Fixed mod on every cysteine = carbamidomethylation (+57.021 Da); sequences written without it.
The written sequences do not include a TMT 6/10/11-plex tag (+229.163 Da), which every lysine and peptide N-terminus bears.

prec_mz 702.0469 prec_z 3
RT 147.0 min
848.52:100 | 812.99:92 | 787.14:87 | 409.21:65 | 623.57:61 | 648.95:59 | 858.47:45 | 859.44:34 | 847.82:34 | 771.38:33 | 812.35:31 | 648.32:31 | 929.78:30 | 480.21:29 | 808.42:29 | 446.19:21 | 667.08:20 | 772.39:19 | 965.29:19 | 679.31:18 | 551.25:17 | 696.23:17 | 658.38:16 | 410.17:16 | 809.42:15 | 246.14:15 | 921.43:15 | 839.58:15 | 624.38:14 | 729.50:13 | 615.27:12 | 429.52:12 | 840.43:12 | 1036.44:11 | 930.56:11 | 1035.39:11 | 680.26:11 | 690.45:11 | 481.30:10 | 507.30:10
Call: GEELLSPLNLEQAAYAR selected as M+1 (85%) / GEELLSPLN(+0.98)LEQAAYAR (5%)
PTMs: only the fixed ones | Elemental formula: C90[13C]4H152N23[15N]O30 | Monoisotopic mass: 2102.1211 Da | Matched intensity: 52%
Fragment annotation for the first candidate: y3 = 409.21, y11++ = 623.57, b6 = 858.47, b14++ = 847.82, b5 = 771.38, b13++ = 812.35, b10++ = 648.32, b15++ = 929.78, y4 = 480.21, y7 = 808.42, y12++ = 667.08, b5 13C = 772.39, b16++ = 965.29, y6 = 679.31, y5 = 551.25, b4 = 658.38, y3 13C = 410.17, y7 13C = 809.42, y2 = 246.14, y8 = 921.43, y9 = 1035.39, y4 13C = 481.30

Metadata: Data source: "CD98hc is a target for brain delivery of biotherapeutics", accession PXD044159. Species of origin: Homo sapiens. The protease used was trypsin. Fragmentation was carried out by CID, with Orbitrap Fusion as the instrument. Fragment masses are of low resolution, good to about 0.5 m/z.